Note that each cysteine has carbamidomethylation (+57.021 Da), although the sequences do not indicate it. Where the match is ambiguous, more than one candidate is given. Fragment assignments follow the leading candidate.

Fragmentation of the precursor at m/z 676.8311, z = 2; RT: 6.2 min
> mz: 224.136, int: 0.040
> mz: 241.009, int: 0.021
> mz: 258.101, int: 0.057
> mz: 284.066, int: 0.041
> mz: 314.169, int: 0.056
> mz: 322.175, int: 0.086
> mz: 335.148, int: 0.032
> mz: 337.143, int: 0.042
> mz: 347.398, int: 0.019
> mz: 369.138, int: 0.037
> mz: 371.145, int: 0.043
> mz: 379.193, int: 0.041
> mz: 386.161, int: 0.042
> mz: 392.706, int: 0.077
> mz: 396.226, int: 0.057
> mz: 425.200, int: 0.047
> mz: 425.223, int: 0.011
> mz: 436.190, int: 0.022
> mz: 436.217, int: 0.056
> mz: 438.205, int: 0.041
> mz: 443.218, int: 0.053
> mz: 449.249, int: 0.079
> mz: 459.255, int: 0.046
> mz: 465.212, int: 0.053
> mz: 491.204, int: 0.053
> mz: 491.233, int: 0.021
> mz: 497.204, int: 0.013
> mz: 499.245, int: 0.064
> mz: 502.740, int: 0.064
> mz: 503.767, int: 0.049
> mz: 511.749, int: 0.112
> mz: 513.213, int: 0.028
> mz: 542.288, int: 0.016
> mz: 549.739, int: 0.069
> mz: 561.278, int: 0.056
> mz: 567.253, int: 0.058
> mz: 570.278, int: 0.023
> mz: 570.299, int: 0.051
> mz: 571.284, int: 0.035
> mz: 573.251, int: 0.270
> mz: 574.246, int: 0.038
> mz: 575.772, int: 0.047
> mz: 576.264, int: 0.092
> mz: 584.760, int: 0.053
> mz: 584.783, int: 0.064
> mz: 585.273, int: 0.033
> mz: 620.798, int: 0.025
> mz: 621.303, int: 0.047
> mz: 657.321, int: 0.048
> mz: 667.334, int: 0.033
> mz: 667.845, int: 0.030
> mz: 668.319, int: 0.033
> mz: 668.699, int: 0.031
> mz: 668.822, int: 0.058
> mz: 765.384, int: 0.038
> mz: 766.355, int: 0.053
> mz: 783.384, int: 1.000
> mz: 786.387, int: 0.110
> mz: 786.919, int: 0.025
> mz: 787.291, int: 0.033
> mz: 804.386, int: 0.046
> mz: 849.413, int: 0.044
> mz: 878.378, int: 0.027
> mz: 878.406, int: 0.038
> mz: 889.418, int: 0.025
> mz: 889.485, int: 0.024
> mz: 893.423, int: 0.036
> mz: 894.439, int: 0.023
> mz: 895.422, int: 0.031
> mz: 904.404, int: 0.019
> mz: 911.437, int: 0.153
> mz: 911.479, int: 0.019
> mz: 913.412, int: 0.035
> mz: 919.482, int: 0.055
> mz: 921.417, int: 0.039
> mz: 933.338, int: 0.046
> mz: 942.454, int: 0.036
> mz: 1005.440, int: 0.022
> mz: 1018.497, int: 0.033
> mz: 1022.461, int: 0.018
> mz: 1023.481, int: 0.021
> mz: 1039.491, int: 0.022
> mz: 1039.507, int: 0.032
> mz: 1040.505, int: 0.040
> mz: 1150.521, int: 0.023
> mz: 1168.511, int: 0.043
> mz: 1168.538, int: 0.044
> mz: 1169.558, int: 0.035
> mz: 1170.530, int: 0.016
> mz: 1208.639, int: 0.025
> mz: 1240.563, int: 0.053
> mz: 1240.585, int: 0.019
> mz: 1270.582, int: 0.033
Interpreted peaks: 335.15: y2 +CR, 436.19: y3 +T, 573.25: y4 +H, 783.38: y6 +PI, 911.44: y7 +Q, 1039.51: y8 +Q, 1168.54: y9 +E, 584.78: y9 2+, 314.17: b3 +LAE, 570.30: b5 +QQ, 667.33: b6 +P, 765.38: y6-H2O, 766.36: y6-NH3, 893.42: y7-H2O, 894.44: y7-NH3, 1022.46: y8-NH3, 511.75: y8-NH3 2+, 1150.52: y9-H2O, 575.77: y9-H2O 2+, 576.26: y9-NH3 2+, 425.20: b4-NH3, 542.29: a5, 667.85: p-H2O 2+, 668.32: p-NH3 2+, 386.16: internal EQQ, 449.25: internal PIHT, 1040.51: y8 M+1
Proposed sequence: LAEQQPIHTCR
P(correct): 99%
Modifications: only the fixed ones; Elemental formula: C56H93N19O18S; Intensity explained: 48%; Cleavage: one end was not made by the enzyme; Residues the ladder does not order: L1-A2, C10-R11

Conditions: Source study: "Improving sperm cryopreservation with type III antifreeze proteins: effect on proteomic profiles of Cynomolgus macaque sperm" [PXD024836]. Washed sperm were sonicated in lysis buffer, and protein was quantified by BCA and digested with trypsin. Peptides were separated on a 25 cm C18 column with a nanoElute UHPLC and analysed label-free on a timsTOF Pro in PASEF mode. Experimental condition: organism: Macaca fascicularis; material: sperm. Proteolysis was carried out with trypsin. Acquisition instrument: timsTOF Pro.